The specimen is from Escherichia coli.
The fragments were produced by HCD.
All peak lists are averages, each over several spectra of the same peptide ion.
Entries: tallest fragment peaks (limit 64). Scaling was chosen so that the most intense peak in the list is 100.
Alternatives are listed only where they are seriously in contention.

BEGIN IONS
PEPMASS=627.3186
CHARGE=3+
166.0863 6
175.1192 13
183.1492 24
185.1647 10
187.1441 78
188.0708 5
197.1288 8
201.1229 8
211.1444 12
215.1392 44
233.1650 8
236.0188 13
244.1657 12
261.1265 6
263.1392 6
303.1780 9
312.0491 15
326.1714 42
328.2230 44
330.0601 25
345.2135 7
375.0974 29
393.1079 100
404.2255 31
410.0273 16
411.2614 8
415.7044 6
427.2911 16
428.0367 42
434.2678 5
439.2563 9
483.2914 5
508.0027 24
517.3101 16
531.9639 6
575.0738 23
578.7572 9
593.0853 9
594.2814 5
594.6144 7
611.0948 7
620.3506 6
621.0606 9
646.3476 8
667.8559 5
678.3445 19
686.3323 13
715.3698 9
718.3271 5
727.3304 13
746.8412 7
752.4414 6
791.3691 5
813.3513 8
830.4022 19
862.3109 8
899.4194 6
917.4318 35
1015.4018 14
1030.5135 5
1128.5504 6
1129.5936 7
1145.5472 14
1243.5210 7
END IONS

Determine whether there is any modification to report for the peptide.
Affirmative: phosphorylation on S11.

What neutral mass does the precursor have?
That works out to 1878.934 Da: (m/z − 1.00728) × 3.

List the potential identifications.
TILVPIDISDS[+79.9663]ELTQR
Estimated probability: 0.99
Not ruled out: none

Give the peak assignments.
175.12 -> y1 | 183.15 -> internal PI-CO | 187.14 -> a2 | 197.13 -> b2-H2O | 201.12 -> internal IS | 211.14 -> internal PI | 215.14 -> b2 | 303.18 -> y2 | 326.17 -> internal PID | 328.22 -> b3 | 404.23 -> y3 | 415.70 -> y7-H3PO4^2+ | 427.29 -> b4 | 439.26 -> internal PIDI | 517.31 -> y4 | 646.35 -> y5 | 678.34 -> y12-H3PO4^2+ | 715.37 -> y6-H3PO4 | 718.33 -> y12-H2O^2+ | 727.33 -> y12^2+ | 813.35 -> y6 | 830.40 -> y7-H3PO4 | 917.43 -> y8-H3PO4 | 1015.40 -> y8 | 1030.51 -> y9-H3PO4 | 1145.55 -> y10-H3PO4 | 1243.52 -> y10

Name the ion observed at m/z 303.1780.
The m/z 303.1780 peak is y2, meaning the last 2 residues (QR), charge 1+.

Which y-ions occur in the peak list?
y1, y2, y3, y4, y5, y6, y8, y10 and y12.